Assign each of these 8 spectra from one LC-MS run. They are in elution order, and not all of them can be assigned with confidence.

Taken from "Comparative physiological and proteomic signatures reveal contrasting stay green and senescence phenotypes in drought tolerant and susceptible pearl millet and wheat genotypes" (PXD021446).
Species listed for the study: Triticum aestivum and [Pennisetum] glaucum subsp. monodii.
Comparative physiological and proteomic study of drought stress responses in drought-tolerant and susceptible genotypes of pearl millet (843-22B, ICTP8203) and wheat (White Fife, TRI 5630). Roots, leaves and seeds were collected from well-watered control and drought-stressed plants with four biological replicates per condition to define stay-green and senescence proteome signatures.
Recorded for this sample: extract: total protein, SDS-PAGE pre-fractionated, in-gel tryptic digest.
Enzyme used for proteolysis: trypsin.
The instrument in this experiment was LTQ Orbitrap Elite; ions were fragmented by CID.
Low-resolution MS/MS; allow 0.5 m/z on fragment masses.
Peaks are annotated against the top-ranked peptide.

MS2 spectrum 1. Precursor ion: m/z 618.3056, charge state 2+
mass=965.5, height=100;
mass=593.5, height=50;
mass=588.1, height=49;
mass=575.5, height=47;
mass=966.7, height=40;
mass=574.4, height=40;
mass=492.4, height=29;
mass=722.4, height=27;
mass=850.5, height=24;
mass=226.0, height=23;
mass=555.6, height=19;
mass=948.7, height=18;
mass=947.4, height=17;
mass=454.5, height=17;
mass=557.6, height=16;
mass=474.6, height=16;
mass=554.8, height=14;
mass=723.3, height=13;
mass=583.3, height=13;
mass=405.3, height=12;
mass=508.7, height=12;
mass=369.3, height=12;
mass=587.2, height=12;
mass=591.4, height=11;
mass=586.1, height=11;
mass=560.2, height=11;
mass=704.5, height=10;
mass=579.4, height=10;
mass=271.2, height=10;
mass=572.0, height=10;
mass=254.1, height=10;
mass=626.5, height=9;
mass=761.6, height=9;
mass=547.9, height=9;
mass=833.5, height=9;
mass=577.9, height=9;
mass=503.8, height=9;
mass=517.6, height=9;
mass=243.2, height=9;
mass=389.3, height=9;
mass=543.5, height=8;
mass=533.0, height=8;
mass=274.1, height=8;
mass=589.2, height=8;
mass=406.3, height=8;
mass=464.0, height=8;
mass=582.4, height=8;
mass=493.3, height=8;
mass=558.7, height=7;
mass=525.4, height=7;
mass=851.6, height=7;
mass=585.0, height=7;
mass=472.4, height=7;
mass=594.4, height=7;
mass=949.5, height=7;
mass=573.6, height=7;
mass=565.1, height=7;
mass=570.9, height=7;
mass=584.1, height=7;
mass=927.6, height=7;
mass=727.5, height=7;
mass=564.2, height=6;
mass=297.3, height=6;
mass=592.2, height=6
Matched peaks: 405.3 is y3, 492.4 is y4, 593.5 is y5, 297.3 is y5^2, 722.4 is y6, 850.5 is y7, 965.5 is y8, 533.0 is y9^2, 271.2 is b2, 704.5 is y6-H2O, 833.5 is y7-NH3, 369.3 is b3-NH3, 626.5 is b5-NH3, 727.5 is b6-NH3, 243.2 is a2, 493.3 is y4 iso1, 594.4 is y5 iso1, 723.3 is y6 iso1, 851.6 is y7 iso1, 966.7 is y8 iso1
Hits: {"K[Carbamyl]VDQETSMVR": 0.50, "[Carbamyl]-KVDQETSMVR": 0.35}
Positional isomers that this scan does not fully resolve.

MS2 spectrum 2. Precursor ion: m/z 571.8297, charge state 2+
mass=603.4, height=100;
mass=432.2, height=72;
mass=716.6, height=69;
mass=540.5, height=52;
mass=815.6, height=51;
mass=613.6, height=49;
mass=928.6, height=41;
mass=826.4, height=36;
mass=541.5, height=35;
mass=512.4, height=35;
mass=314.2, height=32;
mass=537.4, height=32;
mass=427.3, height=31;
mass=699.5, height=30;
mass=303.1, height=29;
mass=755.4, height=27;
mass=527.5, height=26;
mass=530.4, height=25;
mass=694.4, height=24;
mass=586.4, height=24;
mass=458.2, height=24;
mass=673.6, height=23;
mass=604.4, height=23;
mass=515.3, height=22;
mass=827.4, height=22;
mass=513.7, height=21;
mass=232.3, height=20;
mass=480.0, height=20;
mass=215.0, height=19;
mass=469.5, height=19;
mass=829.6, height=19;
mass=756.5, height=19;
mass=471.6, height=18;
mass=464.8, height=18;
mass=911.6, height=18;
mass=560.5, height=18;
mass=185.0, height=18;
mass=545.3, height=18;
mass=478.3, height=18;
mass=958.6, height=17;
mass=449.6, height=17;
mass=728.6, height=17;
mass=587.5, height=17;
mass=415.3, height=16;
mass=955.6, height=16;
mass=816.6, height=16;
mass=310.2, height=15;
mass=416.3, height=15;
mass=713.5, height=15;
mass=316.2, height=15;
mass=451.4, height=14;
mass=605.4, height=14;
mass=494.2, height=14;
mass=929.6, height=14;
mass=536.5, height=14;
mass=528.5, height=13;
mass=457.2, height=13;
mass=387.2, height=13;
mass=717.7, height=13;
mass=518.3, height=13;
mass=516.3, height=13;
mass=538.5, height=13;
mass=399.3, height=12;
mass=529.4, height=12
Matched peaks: 232.3 is y2, 303.1 is y3, 432.2 is y4, 603.4 is y5, 716.6 is y6, 829.6 is y7, 958.6 is y8, 480.0 is y8^2, 515.3 is y9^2, 185.0 is b2, 314.2 is b3, 427.3 is b4, 540.5 is b5, 911.6 is b8, 694.4 is b6-NH3, 399.3 is a4, 415.3 is y7^2 or y4-NH3, 604.4 is y5 iso1, 717.7 is y6 iso1
Hits: {"LAELLK[Carbamyl]EAGR": 0.90}
PTMs: carbamylation on K6
Matched intensity: 39%

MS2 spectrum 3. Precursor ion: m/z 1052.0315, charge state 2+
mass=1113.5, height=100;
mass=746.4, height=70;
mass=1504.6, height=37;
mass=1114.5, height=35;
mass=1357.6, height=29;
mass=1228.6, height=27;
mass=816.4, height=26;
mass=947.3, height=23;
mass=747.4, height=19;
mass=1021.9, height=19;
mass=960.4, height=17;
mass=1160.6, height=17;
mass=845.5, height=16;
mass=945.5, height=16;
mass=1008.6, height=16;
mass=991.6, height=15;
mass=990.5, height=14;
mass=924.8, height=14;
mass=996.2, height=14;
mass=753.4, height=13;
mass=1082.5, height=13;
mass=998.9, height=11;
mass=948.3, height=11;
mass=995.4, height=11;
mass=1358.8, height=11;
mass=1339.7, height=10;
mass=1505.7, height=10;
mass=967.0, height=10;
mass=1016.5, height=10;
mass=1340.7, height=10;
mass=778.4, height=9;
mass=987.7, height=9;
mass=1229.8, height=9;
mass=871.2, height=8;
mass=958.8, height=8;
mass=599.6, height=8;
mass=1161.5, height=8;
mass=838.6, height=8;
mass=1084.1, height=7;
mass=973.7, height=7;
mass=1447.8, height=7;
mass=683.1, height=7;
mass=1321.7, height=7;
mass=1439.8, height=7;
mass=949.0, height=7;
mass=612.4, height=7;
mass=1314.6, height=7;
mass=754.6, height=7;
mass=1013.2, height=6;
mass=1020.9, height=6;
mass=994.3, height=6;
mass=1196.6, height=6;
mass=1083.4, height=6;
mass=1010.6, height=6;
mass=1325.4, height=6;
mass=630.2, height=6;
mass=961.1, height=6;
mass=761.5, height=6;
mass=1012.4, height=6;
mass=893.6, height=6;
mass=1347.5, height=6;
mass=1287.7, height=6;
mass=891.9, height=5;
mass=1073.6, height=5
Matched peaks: 816.4 is y8, 945.5 is y9, 1016.5 is y10, 1113.5 is y11, 1228.6 is y12, 1357.6 is y13, 1504.6 is y14, 838.6 is y15^2, 995.4 is y18^2, 746.4 is b6, 990.5 is b8, 1287.7 is b11, 612.4 is y6-H2O, 1339.7 is y13-H2O, 747.4 is b6 iso1, 1114.5 is y11 iso1, 1340.7 is y13-H2O iso1, 1358.8 is y13 iso1, 1505.7 is y14 iso1
Hits: {"LVSQK[Carbamyl]FEDPAEGEDALIAK": 0.70, "[Carbamyl]-LVSQKFEDPAEGEDALIAK": 0.20}
Positional isomers that this scan does not fully resolve.
Protein: V-type proton ATPase catalytic subunit A (LOC780589, A0A3B6SRR2)

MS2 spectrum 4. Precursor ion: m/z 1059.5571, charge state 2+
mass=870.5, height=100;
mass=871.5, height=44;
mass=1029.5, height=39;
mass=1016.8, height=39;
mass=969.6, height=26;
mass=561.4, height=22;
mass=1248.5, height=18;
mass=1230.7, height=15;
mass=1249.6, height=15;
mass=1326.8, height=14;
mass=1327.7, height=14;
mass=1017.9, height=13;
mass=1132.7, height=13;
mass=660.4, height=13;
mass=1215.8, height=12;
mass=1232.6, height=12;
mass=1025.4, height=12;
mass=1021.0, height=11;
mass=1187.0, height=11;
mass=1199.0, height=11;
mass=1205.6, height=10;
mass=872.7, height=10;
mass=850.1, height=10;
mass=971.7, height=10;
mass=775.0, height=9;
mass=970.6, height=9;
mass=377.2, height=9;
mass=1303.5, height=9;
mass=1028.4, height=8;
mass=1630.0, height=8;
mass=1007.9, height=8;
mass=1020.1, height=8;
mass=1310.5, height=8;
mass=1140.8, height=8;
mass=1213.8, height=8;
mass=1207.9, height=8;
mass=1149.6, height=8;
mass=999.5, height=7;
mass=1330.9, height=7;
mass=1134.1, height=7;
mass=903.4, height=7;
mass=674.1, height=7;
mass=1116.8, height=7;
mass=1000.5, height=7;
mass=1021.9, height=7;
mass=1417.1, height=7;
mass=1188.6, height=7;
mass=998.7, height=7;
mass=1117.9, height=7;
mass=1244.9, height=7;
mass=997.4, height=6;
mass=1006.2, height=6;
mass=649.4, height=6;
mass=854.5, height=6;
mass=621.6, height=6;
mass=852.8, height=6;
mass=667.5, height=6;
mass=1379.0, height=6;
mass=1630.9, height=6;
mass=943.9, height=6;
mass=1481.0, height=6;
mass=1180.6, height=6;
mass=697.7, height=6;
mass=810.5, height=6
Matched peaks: 561.4 is y5, 660.4 is y6, 870.5 is y8, 969.6 is y9, 1140.8 is y10, 1326.8 is y12, 377.2 is b3, 1149.6 is b10, 1248.5 is b11, 1132.7 is b10-NH3, 1230.7 is b11-H2O, 871.5 is y8 iso1, 970.6 is y9 iso1, 1249.6 is b11 iso1
Hits: {"NYVISNTGEK[Carbamyl]VPIVDLEGK": 0.40, "another sequence or form": 0.60}

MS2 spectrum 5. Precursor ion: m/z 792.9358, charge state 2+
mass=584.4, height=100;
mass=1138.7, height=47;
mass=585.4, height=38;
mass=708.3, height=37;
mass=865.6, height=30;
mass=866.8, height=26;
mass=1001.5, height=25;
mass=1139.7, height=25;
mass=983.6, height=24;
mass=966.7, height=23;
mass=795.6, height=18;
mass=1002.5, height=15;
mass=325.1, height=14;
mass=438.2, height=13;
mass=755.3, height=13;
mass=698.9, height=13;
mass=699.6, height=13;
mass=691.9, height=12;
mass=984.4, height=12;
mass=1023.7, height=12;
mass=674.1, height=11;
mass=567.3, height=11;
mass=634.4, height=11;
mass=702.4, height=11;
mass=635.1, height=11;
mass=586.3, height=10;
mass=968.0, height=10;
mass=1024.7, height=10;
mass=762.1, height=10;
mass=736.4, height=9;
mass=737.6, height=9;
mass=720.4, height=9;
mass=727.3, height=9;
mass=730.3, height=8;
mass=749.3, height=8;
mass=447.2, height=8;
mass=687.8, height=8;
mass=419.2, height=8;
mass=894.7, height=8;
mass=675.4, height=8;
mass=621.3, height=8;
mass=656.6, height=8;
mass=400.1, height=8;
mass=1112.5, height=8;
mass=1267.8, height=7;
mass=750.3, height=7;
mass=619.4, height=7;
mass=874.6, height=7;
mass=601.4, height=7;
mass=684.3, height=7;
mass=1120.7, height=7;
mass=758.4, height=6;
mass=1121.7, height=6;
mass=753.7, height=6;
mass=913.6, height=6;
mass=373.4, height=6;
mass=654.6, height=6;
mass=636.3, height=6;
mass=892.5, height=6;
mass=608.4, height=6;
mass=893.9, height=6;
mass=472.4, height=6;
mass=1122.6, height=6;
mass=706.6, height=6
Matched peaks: 373.4 is y3, 584.4 is y5, 865.6 is y8, 966.7 is y9, 1023.7 is y10, 1138.7 is y11, 1267.8 is y12, 634.4 is y12^2, 708.3 is y13^2, 447.2 is b4, 619.4 is b6, 720.4 is b7, 1001.5 is b10, 1120.7 is y11-H2O, 601.4 is b6-H2O, 702.4 is b7-H2O, 983.6 is b10-H2O, 585.4 is y5 iso1, 984.4 is b10-H2O iso1, 1002.5 is b10 iso1, 1024.7 is y10 iso1, 1139.7 is y11 iso1
Hits: {"VAFEN[Deamidated]GTAPIPNLIK": 0.99}
PTMs: deamidation on N5
Matched intensity: 55%

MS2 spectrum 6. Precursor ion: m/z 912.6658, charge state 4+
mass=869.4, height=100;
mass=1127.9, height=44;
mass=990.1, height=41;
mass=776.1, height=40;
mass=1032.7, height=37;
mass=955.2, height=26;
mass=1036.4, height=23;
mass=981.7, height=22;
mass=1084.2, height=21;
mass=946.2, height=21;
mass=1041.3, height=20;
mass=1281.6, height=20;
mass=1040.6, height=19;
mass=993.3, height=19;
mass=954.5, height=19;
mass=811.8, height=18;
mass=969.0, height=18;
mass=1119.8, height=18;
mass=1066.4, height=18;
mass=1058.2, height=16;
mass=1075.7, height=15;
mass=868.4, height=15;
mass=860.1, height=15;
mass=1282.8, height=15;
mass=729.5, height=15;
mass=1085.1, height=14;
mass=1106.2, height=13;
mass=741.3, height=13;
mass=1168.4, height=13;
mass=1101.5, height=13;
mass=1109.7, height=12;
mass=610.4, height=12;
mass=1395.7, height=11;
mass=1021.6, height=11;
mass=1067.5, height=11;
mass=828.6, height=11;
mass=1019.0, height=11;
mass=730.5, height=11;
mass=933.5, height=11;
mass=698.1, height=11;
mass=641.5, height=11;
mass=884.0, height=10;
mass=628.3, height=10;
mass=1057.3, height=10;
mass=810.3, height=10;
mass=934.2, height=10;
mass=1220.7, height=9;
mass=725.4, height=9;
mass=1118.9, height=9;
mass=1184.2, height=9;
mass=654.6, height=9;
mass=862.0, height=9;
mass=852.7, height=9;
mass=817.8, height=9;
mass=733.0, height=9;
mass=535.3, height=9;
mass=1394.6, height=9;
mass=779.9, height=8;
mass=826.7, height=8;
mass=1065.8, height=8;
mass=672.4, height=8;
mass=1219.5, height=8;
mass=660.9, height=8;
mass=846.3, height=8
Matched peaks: 535.3 is y5, 672.4 is y6, 729.5 is y7, 828.6 is y8, 1219.5 is y11, 776.1 is y14^2, 990.1 is y18^2, 1084.2 is y20^2, 1127.9 is y21^2, 1184.2 is y22^2, 628.3 is b5, 725.4 is b6, 1168.4 is b11, 1281.6 is b12, 641.5 is b12^2, 1394.6 is b13, 698.1 is b13^2, 610.4 is y11^2 or b5-H2O, 954.5 is b9 or y17^2, 1040.6 is y19^2 or b20-H2O^2
Hits: {"FLDDHPGGDDVLLSSTAK[Carbamyl]DATDDFEDVGHSTTAR": 0.85, "another sequence or form": 0.15}
PTMs: carbamylation on K18
Matched intensity: 33%

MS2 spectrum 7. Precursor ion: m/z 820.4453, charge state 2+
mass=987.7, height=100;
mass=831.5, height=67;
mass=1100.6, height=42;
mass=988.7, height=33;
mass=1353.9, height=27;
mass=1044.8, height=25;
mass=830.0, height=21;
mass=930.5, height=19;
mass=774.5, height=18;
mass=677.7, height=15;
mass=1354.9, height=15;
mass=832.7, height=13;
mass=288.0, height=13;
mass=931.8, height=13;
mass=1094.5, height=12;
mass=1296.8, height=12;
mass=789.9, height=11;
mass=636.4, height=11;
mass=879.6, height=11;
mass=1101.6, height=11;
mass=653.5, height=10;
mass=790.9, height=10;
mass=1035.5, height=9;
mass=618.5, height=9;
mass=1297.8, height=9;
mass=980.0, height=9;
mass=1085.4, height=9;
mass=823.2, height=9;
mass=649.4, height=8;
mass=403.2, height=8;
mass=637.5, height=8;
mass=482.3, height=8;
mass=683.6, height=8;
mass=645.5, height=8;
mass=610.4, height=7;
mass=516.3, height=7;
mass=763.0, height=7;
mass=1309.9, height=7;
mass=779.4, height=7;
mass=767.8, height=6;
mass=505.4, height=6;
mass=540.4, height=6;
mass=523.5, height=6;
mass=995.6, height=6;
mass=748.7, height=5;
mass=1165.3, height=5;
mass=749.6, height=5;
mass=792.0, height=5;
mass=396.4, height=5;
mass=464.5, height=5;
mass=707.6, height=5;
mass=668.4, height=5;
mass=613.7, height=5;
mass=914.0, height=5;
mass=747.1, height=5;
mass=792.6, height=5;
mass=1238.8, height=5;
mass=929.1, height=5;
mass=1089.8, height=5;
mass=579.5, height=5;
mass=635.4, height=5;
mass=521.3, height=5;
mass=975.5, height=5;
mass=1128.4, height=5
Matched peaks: 288.0 is y2, 403.2 is y3, 516.3 is y4, 645.5 is y5, 831.5 is y6, 930.5 is y7, 987.7 is y8, 1100.6 is y9, 1296.8 is y11, 1353.9 is y12, 677.7 is y12^2, 763.0 is y13^2, 540.4 is b5, 653.5 is b6, 995.6 is b9, 635.4 is b6-H2O, 636.4 is b6-NH3, 832.7 is y6 iso1, 988.7 is y8 iso1, 1101.6 is y9 iso1, 1297.8 is y11 iso1, 1354.9 is y12 iso1
Hits: {"DK[Carbamyl]GPVLGVWELDLR": 0.85, "another sequence or form": 0.15}
PTMs: carbamylation on K2
Matched intensity: 57%

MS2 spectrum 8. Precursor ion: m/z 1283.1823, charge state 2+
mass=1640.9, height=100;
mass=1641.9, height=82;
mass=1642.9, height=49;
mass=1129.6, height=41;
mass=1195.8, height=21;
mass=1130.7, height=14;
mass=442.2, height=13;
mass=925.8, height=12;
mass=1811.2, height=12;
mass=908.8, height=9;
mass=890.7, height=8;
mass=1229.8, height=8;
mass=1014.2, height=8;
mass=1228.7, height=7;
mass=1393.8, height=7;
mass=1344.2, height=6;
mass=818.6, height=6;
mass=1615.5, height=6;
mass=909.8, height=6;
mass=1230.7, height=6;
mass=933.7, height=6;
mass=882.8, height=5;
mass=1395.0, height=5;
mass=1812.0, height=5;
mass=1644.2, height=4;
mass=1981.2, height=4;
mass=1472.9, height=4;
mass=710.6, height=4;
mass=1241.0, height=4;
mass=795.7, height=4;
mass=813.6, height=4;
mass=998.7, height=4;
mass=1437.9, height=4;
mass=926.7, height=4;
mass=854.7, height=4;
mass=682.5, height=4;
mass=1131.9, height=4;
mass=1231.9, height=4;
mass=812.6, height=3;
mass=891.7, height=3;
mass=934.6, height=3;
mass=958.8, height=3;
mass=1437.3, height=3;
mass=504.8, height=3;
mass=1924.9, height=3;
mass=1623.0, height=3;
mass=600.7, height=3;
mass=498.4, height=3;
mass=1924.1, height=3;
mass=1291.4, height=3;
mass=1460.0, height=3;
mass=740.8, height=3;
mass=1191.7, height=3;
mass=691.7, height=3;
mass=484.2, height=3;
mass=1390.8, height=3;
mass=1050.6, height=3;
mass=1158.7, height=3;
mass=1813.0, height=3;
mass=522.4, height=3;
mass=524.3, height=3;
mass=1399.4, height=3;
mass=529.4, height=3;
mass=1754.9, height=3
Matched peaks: 442.2 is y4, 818.6 is y7, 933.7 is y8, 1129.6 is y10, 1228.7 is y11, 1472.9 is y13, 1640.9 is y15, 1811.2 is y17, 1924.1 is y18, 812.6 is b7, 925.8 is b8, 1623.0 is y15-H2O, 795.7 is b7-NH3, 908.8 is b8-NH3, 909.8 is b8-NH3 iso1, 926.7 is b8 iso1, 934.6 is y8 iso1, 1130.7 is y10 iso1, 1641.9 is y15 iso1, 1812.0 is y17 iso1, 1924.9 is y18 iso1
Hits: {"K[Carbamyl]LLDELGIPAEDVPVDQFTPLGR": 0.90}
PTMs: carbamylation on K1
Matched intensity: 59%